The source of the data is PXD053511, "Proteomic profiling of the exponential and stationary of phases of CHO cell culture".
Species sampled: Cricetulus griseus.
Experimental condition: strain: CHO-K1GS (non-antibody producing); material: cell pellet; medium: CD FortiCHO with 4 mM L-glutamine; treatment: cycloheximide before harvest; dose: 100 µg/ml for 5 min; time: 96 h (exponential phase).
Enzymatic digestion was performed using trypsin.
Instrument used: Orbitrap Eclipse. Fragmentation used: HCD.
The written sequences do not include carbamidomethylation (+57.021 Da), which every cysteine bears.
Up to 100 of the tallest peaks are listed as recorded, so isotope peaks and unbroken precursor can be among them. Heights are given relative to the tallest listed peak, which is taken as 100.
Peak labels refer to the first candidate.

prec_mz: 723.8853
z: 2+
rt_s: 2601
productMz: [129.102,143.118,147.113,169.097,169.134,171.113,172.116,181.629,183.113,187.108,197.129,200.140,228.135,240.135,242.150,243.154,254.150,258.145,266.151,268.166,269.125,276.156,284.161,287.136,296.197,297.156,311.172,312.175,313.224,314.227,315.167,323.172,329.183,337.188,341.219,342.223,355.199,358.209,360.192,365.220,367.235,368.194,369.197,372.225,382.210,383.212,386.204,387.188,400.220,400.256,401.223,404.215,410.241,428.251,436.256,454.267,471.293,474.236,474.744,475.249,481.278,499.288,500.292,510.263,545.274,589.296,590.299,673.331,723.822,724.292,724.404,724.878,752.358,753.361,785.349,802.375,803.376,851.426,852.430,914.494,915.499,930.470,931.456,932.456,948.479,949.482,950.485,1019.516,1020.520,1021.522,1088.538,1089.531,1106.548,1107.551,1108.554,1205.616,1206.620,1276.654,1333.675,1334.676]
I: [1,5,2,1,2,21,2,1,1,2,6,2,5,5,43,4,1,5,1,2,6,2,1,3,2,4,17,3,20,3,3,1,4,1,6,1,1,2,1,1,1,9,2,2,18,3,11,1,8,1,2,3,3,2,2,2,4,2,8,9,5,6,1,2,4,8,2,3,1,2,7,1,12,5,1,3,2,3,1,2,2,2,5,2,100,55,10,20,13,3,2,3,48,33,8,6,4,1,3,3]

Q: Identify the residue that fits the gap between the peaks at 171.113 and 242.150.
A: Spacing 71.037 -> alanine (A), residue mass 71.037.

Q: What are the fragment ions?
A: y1-18 129.102 | a2 143.118 | y1 147.113 | int(AP) 169.097 | int(PV-28) 169.134 | b2 171.113 | b2 isotope 172.116 | int(VS) 187.108 | int(PV) 197.129 | int(GAV) 228.135 | b3 242.150 | b3 isotope 243.154 | y2-18 258.145 | int(APV) 268.166 | y2 276.156 | a4 313.224 | a4 isotope 314.227 | int(GAVS) 315.167 | int(AVSA) 329.183 | b4 341.219 | b4 isotope 342.223 | int(VSAP) 355.199 | int(PVY) 360.192 | y3-18 386.204 | y3-17 387.188 | a5 400.256 | y3 404.215 | b5-18 410.241 | b5 428.251 | a6 471.293 | int(PVYN) 474.236 | y8(2+) 474.744 | y4 475.249 | b6-18 481.278 | b6 499.288 | b6 isotope 500.292 | y9(2+) 510.263 | int(PVYNA) 545.274 | y5 589.296 | y5 isotope 590.299 | int(PVYNAQ) 673.331 | y6 752.358 | y6 isotope 753.361 | y7 851.426 | y7 isotope 852.430 | y8-18 930.470 | y8-17 931.456 | y8-17 isotope 932.456 | y8 948.479 | y8 isotope 949.482 | y8 2nd isotope 950.485 | y9 1019.516 | y9 isotope 1020.520 | y9 2nd isotope 1021.522 | y10-18 1088.538 | y10-17 1089.531 | y10 1106.548 | y10 isotope 1107.551 | y10 2nd isotope 1108.554 | y11 1205.616 | y11 isotope 1206.620 | y12 1276.654 | y13 1333.675 | y13 isotope 1334.676

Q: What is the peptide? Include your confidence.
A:
#1 IGAVSAPVYNAQEK - very strong

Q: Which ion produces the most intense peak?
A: m/z 948.479 is labelled y8, which refers to the last 8 residues (PVYNAQEK), charge 1+.

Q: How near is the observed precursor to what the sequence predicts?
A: Taking 723.8830 as the calculated m/z, the error equals +3.2 ppm.